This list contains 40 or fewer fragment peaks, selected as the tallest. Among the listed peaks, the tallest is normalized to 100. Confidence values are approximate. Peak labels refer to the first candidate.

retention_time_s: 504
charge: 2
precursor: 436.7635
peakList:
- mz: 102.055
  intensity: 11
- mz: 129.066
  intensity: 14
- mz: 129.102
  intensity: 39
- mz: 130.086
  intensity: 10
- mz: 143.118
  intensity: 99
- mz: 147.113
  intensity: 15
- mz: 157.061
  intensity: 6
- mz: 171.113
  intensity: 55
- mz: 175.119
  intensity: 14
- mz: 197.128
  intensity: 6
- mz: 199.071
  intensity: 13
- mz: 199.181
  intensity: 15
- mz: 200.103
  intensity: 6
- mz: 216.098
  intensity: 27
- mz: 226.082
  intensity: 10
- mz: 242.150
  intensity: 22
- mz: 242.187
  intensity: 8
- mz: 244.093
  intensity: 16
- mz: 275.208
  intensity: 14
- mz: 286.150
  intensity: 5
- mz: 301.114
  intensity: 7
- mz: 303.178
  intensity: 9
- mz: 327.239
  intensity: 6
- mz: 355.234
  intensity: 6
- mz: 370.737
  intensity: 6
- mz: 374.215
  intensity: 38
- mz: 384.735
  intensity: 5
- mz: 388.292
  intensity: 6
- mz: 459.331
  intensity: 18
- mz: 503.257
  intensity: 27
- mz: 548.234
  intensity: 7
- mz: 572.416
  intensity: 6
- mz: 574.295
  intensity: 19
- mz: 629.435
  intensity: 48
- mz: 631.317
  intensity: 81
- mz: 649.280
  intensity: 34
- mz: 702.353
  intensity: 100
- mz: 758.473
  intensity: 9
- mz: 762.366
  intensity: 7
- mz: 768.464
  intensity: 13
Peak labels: 147.113 [y1] | 275.208 [y2] | 388.292 [y3] | 459.331 [y4] | 572.416 [y5] | 629.435 [y6] | 758.473 [y7] | 244.093 [b2] | 301.114 [b3] | 129.102 [y1-H2O] | 130.086 [y1-NH3] | 370.737 [y7-H2O²⁺] | 226.082 [b2-H2O] | 216.098 [a2] | 242.150 [int. GLA] | 355.234 [int. GLAL] | 102.055 [Imm-E]
ID: NEGLALKK
Est. probability: 99%
Other candidates: nothing close
Molecular formula: C38H69N11O12; Monoisotopic mass: 871.5127 Da; Neutral mass: 871.512 Da

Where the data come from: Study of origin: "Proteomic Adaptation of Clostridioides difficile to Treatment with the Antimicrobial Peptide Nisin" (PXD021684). The material is from Clostridioides difficile 630. The study follows the proteome of Clostridioides difficile 630Δerm adapting to a sublethal dose of the antimicrobial peptide nisin. Cultures in three biological replicates were sampled before treatment and 90 and 180 min after nisin addition. Cytosolic and membrane-enriched fractions were analysed separately by gel-based LC-MS/MS. Sample details: strain: 630Δerm; genotype: wild type; material: cells; medium: brain heart infusion; treatment: none (control, before nisin); time: 0 min; extract: membrane fraction; method: Q Exactive, top10 DDA. Digestion was done with trypsin. Method used for fragmentation: HCD.